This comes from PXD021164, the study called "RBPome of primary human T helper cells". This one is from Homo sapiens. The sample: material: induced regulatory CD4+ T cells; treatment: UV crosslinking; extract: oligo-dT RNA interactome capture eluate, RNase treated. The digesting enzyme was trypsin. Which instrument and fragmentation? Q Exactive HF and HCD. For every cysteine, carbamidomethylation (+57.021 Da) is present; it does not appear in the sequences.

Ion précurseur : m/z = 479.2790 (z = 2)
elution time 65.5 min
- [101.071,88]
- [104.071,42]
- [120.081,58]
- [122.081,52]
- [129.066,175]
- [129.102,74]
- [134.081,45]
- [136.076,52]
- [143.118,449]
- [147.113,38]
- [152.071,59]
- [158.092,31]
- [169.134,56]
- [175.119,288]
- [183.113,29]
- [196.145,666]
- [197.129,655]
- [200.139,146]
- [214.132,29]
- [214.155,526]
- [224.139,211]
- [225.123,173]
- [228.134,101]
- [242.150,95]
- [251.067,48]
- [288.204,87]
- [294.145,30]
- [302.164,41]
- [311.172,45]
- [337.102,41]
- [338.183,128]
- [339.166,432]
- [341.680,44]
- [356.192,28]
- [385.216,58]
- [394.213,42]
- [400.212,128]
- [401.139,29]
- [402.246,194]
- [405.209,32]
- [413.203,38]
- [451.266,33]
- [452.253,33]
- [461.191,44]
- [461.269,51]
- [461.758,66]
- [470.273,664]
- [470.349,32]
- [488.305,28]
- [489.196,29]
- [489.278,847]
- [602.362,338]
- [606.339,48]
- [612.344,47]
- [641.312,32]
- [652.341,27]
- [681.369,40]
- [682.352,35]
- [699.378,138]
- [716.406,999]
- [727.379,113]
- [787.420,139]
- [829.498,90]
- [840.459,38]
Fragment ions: y1 +R (175.12) | y2 +I (288.20) | y3 +N (402.25) | y4 +S (489.28) | y5 +L (602.36) | y6 +N (716.41) | y7 +I (829.50) | b2 +QI (242.15) | b3 +N (356.19) | y1-NH3 (158.09) | y3-NH3 (385.22) | y6-NH3 (699.38) | b2-H2O (224.14) | b2-NH3 (225.12) | b3-H2O (338.18) | b3-NH3 (339.17) | b4-H2O (451.27) | b4-NH3 (452.25) | b6-H2O (652.34) | a1 (101.07) | a2 (214.16) | parent-H2O(2+) (470.27) | internal IN-CO (200.14) | internal IN (228.13)
Peptide matches:
#1 QINLSNIR: 99%
Precursor mass error: +3.3 ppm
Share of listed intensity explained: 61%
Cleavages seen: 7 of 7
Residues the ladder does not order: none